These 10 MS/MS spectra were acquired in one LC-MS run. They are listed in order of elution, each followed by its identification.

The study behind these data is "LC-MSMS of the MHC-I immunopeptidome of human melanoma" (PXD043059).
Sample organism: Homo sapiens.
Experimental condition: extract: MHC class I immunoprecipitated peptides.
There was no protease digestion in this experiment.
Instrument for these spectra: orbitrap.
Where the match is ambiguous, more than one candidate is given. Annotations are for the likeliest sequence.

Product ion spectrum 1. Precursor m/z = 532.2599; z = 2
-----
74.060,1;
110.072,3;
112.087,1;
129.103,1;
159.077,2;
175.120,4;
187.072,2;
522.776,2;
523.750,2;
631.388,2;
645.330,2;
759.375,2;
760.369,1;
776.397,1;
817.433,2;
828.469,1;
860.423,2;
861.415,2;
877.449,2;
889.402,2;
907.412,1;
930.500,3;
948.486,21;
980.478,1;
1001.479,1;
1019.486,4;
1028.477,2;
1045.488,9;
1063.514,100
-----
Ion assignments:
ion	m/z
y1	175.120
y6	776.397
y7	877.449
y8	948.486
b2	187.072
b8	889.402
y5-NH3	645.330
y6-NH3	759.375
y7-NH3	860.423
a2	159.077
parent-NH3++	523.750
parent	1063.514
T immonium	74.060
R-NH3 immonium	112.087
Peptide matches:
1. DATNTTRER (confidence 0.99)
Mods: none | Molecular formula: C40H70N16O18 | Explained intensity: 80% | Bond coverage: 4 of 8

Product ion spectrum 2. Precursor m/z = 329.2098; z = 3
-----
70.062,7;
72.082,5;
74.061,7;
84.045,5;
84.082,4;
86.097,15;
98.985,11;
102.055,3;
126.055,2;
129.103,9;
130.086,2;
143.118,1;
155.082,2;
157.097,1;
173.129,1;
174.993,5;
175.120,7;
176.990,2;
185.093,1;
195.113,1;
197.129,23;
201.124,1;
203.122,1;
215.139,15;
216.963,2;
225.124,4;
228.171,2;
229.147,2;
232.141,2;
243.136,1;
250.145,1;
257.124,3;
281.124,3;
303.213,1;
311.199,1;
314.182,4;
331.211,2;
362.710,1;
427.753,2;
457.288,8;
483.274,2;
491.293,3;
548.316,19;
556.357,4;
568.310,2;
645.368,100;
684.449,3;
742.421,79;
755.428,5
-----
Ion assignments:
ion	m/z
y1	175.120
y2	303.213
y4	457.288
y4++	229.147
y5	556.357
y6	684.449
b2-H2O	185.093
a1	74.061
V immonium	72.082
K-NH3 immonium	84.082
Peptide matches:
1. TTVKVPGKR (confidence 0.90)
Mods: none | Molecular formula: C43H80N14O12 | Explained intensity: 11% | Bond coverage: 5 of 8

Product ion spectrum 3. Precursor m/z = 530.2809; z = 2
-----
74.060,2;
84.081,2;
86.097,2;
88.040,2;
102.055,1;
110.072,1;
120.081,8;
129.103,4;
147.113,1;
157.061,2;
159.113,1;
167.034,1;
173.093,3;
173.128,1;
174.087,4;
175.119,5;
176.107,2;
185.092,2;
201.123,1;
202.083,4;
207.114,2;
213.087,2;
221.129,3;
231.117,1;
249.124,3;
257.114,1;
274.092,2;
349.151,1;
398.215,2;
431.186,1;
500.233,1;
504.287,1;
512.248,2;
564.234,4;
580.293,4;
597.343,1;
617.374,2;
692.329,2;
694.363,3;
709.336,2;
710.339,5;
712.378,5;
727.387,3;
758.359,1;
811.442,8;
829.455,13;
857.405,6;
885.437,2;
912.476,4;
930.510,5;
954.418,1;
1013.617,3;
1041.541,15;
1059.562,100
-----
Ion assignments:
ion	m/z
y1	147.113
y4	398.215
y6	597.343
y7	712.378
y8	811.442
y9	912.476
b2	249.124
y1-H2O	129.103
y7-H2O	694.363
b2-H2O	231.117
a2	221.129
parent	1059.562
T immonium	74.060
K-NH3 immonium	84.081
D immonium	88.040
H immonium	110.072
F immonium	120.081
Peptide matches:
1. FTVDAKHGGK (confidence 0.99)
Mods: none | Molecular formula: C47H74N14O14 | Explained intensity: 57% | Bond coverage: 6 of 9

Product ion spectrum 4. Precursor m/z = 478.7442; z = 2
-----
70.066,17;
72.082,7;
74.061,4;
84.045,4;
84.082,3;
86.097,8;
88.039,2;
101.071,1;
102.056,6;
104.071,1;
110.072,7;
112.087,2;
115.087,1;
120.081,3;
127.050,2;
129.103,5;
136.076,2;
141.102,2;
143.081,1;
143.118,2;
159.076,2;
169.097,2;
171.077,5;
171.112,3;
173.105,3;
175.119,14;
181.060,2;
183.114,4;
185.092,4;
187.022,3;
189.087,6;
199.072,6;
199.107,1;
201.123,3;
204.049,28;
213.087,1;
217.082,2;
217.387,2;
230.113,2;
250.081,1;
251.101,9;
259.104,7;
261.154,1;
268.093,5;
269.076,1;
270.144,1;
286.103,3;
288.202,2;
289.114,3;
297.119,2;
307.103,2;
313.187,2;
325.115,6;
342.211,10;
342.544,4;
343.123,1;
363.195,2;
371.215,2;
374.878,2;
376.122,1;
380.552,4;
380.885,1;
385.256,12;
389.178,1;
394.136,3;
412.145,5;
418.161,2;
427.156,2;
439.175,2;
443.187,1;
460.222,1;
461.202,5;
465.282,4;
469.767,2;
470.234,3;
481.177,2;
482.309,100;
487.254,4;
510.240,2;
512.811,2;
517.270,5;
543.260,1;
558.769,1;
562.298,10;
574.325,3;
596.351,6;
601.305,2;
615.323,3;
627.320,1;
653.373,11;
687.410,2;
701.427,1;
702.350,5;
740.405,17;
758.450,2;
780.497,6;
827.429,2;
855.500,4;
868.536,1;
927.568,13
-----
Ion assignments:
ion	m/z
y1	175.119
y2	288.202
y3	385.256
y4	482.309
y5	596.351
y6	653.373
y7	740.405
y8	827.429
b2	217.082
y4-NH3	465.282
b2-H2O	199.072
b3-H2O	286.103
b4-H2O	343.123
a1	102.056
a2	189.087
parent-NH3++	470.234
SGN internal	259.104
P immonium	70.066
E-H2O immonium	84.045
L/I immonium	86.097
R-NH3 immonium	112.087
Peptide matches:
1. ESSGNPPLR (confidence 0.99)
Mods: none | Molecular formula: C39H65N13O15 | Explained intensity: 47% | Bond coverage: 8 of 8

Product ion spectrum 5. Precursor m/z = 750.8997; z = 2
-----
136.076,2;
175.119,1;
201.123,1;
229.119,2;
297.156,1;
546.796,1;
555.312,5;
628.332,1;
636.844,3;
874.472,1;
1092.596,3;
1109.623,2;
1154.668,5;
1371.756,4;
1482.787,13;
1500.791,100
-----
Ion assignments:
ion	m/z
y1	175.119
y10	1109.623
y10++	555.312
y11++	636.844
y12	1371.756
b2	229.119
y10-NH3	1092.596
y10-NH3++	546.796
y11-NH3++	628.332
a2	201.123
parent	1500.791
Y immonium	136.076
Peptide matches:
1. EVYPAQVQGPRTR (confidence 0.90)
Mods: none | Molecular formula: C65H105N21O20 | Explained intensity: 86% | Bond coverage: 4 of 12

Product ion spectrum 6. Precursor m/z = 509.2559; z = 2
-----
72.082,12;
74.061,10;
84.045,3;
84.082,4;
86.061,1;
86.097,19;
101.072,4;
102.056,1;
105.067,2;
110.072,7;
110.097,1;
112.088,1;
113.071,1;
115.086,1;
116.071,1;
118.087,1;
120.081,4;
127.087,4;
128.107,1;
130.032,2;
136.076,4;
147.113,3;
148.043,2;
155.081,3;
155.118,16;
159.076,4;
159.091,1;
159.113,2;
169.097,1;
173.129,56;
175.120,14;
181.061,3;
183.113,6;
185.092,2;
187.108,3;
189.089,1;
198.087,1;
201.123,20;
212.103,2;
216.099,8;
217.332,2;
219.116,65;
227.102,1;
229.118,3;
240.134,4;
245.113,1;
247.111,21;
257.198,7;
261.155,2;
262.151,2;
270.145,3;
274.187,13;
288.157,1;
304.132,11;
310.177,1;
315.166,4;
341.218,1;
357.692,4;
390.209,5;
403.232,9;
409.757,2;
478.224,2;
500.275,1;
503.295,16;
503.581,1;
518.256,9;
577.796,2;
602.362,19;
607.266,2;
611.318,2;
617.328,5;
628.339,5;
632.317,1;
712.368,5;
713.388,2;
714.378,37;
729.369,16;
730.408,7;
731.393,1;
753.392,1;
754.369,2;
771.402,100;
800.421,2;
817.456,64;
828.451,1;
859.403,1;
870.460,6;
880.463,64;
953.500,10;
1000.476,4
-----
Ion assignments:
ion	m/z
y1	175.120
y2	274.187
y3	403.232
y4	518.256
y5	617.328
y6	714.378
y6++	357.692
y7	771.402
y8	870.460
b2	247.111
b3	304.132
y7-H2O	753.392
y7-NH3	754.369
b2-CH4SO	183.113
b3-CH4SO	240.134
a2	219.116
V immonium	72.082
E-H2O immonium	84.045
E immonium	102.056
R-NH3 immonium	112.088
Peptide matches:
1. M(+15.99)VGPVDEVR (confidence 0.99)
Mods: oxidation on M1 | Molecular formula: C42H72N12O15S | Explained intensity: 41% | Bond coverage: 8 of 8

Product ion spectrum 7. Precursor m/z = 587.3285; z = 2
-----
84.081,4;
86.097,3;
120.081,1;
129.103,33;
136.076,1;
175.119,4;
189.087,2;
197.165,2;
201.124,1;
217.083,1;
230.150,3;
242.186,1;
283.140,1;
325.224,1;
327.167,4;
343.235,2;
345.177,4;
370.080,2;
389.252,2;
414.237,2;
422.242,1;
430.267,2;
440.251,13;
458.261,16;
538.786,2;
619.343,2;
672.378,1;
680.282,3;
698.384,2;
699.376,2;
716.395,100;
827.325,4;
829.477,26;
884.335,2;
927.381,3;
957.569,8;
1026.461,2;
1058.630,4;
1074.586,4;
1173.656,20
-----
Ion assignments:
ion	m/z
y1	175.119
y3	389.252
y5	619.343
y6	716.395
y7	829.477
y8	957.569
y9	1058.630
b2	217.083
b3	345.177
b4	458.261
y6-H2O	698.384
y6-NH3	699.376
b3-H2O	327.167
b4-H2O	440.251
a2	189.087
a4	430.267
parent	1173.656
TK internal	230.150
KL internal	242.186
TKL-H2O internal	325.224
TKL internal	343.235
K-NH3 immonium	84.081
L/I immonium	86.097
Peptide matches:
1. DTKLPTEITR (confidence 0.99)
Mods: none | Molecular formula: C50H88N14O18 | Explained intensity: 78% | Bond coverage: 7 of 9

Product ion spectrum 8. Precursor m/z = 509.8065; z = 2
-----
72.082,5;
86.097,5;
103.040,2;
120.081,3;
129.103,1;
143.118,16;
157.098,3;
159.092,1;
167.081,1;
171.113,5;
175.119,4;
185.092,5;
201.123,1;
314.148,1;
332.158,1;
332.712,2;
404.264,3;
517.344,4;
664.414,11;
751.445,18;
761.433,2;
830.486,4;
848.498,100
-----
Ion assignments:
ion	m/z
y1	175.119
y3	404.264
y4	517.344
y5	664.414
y5++	332.712
y6	751.445
y7	848.498
b2	171.113
y7-H2O	830.486
a2	143.118
PS-CO internal	157.098
PS-H2O internal	167.081
PS internal	185.092
PSF-H2O internal	314.148
PSF internal	332.158
V immonium	72.082
L/I immonium	86.097
F immonium	120.081
Peptide matches:
1. AVPSFLTKR (confidence 0.99)
Mods: none | Molecular formula: C47H79N13O12 | Explained intensity: 96% | Bond coverage: 6 of 8

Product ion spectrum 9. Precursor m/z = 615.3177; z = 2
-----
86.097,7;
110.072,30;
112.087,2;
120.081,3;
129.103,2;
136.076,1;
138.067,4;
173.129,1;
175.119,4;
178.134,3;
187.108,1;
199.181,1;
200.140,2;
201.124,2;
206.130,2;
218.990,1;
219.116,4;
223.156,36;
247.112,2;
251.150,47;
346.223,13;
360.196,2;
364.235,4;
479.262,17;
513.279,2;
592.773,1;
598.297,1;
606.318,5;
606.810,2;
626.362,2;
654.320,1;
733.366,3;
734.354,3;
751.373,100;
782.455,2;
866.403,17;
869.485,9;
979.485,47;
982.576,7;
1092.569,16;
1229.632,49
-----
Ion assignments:
ion	m/z
y1	175.119
y6	654.320
y7	751.373
y8	866.403
y9	979.485
y10	1092.569
b2	251.150
b3	364.235
b4	479.262
y7-H2O	733.366
y7-NH3	734.354
b3-H2O	346.223
a2	223.156
parent-H2O++	606.318
parent-NH3++	606.810
parent	1229.632
L/I immonium	86.097
H immonium	110.072
R-NH3 immonium	112.087
F immonium	120.081
Peptide matches:
1. HLLDPSSFTGR (confidence 0.99)
Mods: none | Molecular formula: C54H84N16O17 | Explained intensity: 89% | Bond coverage: 6 of 10

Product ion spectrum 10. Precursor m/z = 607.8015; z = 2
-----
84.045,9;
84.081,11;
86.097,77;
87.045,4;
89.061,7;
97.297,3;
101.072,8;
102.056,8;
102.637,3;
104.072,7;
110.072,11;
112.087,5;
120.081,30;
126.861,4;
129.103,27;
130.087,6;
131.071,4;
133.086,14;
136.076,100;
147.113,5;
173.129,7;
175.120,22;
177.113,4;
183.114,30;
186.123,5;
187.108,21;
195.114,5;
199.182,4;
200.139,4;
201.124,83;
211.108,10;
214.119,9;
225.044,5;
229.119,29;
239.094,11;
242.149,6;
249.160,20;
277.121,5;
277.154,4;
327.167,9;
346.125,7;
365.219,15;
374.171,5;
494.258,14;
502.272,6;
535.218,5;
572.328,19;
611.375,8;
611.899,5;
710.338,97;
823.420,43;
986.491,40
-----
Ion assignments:
ion	m/z
y1	147.113
y3	365.219
y4	494.258
y6	710.338
y7	823.420
y8	986.491
b2	229.119
y1-H2O	129.103
y1-NH3	130.087
y2-H2O	200.139
b2-H2O	211.108
b3-H2O	374.171
a1	102.056
a2	201.124
YL-CO internal	249.160
EF internal	277.121
YL internal	277.154
TDE internal	346.125
E-H2O immonium	84.045
K-NH3 immonium	84.081
L/I immonium	86.097
F immonium	120.081
Y immonium	136.076
Peptide matches:
1. EVYLTDEFAK (confidence 0.99)
Mods: none | Molecular formula: C56H83N11O19 | Explained intensity: 72% | Bond coverage: 6 of 9